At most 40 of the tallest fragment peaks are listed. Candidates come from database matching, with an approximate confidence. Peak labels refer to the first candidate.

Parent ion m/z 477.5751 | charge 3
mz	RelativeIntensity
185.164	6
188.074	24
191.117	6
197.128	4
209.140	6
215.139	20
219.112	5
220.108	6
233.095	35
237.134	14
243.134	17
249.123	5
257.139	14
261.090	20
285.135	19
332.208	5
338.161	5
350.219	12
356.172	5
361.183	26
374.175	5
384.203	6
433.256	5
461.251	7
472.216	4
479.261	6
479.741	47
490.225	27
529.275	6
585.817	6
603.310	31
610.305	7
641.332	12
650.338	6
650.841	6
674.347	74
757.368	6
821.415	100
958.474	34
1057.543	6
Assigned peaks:
y(3) +GER 361.18
y(4) +E 490.23
y(5) +I 603.31
y(6) +A 674.35
y(7) +F 821.42
y(8) +H 958.47
y(8)^2+ 479.74
y(9) +V 1057.54
y(9)^2+ 529.28
y(10)^2+ +L 585.82
y(11)^2+ +E 650.34
b(2) +ME 261.09
b(3) +L 374.18
b(5) +VH 610.31
b(6) +F 757.37
y(4)-18 472.22
y(11)-18^2+ 641.33
a(2) 233.10
internal FA-28 191.12
internal VH-28 209.14
internal EL-28 215.14
internal FA 219.11
internal VH 237.13
internal EL 243.13
internal HF-28 257.14
internal HF 285.14
internal LVH 350.22
internal HFA 356.17
internal VHF 384.20
internal ELVH 479.26
y(11)^2+ isotope 650.84
Matches:
  MELVHFAIEGER - 0.99
Mods: none
Error: +0.8 ppm
Measured neutral mass: 1429.703 Da

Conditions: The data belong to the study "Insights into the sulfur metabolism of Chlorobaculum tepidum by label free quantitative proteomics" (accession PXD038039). The sample was taken from Chlorobaculum tepidum TLS. The peptides result from digestion with trypsin. Precursors were fragmented using HCD.